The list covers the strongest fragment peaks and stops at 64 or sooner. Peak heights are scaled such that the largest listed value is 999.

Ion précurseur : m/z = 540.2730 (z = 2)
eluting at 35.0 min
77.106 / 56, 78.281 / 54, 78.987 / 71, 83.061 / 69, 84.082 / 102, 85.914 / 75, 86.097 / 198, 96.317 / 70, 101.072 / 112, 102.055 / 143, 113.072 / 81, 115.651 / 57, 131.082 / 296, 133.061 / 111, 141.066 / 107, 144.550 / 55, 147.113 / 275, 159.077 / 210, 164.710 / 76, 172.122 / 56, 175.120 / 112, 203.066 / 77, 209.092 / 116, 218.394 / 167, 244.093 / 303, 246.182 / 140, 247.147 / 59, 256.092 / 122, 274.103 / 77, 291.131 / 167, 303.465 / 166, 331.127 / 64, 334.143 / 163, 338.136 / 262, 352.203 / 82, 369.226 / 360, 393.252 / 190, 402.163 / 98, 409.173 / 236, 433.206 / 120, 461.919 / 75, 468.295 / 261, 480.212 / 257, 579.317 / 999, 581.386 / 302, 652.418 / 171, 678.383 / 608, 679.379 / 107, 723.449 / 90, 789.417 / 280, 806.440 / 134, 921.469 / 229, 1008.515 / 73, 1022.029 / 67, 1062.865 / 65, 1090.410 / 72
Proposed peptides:
* ASDQVGEFVK | 0.99
Modifications: none
Molecular formula: C47H74N12O17
Calculated mass: 1078.5295 Da
Precursor error: +1.8 ppm
Share of listed intensity explained: 54%
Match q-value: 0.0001
Source protein: Adenylosuccinate lyase (Adsl, Q95SP9)
Position in protein: 448-457
Species: Drosophila melanogaster
Measured neutral mass: 1078.531 Da
Residues whose order the peaks leave open: A1-S2, G6-E7
Labelled peaks: y1 +K 147.113 | y2 +V 246.182 | y3 +F 393.252 | y5 +GE 579.317 | y6 +V 678.383 | y7 +Q 806.440 | y8 +D 921.469 | b2 +AS 159.077 | b3 +D 274.103 | b4 +Q 402.163 | y7-NH3 789.417 | b2-H2O 141.066 | b3-H2O 256.092 | a2 131.082 | int SD 203.066 | int DQ 244.093 | int FV 247.147 | int SDQ 331.127 | int GEF 334.143 | int VGEF 433.206 | immonium K-NH3 84.082 | immonium Q 101.072 | immonium E 102.055
Likely also present: EPEAAIVPPR (2+, m/z 539.80): y1 175.120 | y3 369.226 | y4 468.295 | y6 652.418 | y7 723.449

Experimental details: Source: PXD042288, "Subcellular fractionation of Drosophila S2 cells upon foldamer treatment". The analysed material came from Drosophila melanogaster. Cells were separated with a subcellular protein fractionation kit with an adapted MNase step, then digested by iST with SP3. Peptides were run on nanoLC C18 with a 50-min gradient and DDA on a Q Exactive HF or Orbitrap Exploris 480. Conditions of this sample: material: cultured cells; medium: Schneider's Drosophila medium; time: 48 h. Protein digestion was performed with trypsin. How were the spectra acquired? On Q Exactive HF, using HCD.